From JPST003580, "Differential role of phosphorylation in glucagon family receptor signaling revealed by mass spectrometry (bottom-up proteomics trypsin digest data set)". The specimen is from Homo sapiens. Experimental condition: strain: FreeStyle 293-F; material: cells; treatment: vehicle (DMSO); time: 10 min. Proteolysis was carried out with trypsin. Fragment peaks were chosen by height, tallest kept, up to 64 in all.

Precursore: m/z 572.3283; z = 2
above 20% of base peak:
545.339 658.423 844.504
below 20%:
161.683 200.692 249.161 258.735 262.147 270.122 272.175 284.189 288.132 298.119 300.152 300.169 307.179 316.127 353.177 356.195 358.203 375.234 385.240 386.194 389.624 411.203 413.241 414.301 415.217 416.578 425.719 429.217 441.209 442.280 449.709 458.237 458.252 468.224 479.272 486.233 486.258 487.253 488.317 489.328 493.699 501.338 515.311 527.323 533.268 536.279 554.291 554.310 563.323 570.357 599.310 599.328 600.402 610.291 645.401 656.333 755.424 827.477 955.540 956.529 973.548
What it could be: no confident match
Measured neutral mass: 1142.642 Da